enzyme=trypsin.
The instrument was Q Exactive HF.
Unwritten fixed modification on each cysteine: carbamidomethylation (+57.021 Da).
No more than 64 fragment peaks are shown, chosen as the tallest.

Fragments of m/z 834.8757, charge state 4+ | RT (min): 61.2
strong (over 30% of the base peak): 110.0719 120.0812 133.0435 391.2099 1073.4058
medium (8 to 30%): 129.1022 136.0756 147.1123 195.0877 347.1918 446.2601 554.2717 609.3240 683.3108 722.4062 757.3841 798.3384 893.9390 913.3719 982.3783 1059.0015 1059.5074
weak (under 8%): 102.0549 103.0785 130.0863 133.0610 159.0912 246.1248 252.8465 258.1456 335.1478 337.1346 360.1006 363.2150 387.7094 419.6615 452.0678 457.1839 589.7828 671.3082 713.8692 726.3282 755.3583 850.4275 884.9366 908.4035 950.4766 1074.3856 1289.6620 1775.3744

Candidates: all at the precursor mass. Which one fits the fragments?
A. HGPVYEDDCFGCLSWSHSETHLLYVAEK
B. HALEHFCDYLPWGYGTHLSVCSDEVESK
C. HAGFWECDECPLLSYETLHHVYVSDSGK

Selected: A, HGPVYEDDCFGCLSWSHSETHLLYVAEK. Matched fragment ions of the b and y series: 21 for A, 1 for B and 2 for C.

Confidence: high
Assignments: imm E 102.0549, imm H 110.0719, imm F 120.0812, y1-H2O 129.1022, y1-NH3 130.0863, imm C(cam) 133.0435, imm Y 136.0756, y1 147.1123, imm W 159.0912, b2 195.0877, y2-H2O 258.1456, y3 347.1918, internal EDD 360.1006, a4 363.2150, b4 391.2099, y4 446.2601, b8(2+) 457.1839, b5 554.2717, y5 609.3240, b6 683.3108, y12(2+) 713.8692, y6 722.4062, y19(3+) 755.3583, y13(2+) 757.3841, b7 798.3384, y14(2+) 850.4275, y15-H2O(2+) 884.9366, y15(2+) 893.9390, b8 913.3719, y16(2+) 950.4766, y18(2+) 1059.0015, y18(2+) M+1 1059.5074, b9 1073.4058, y11 1289.6620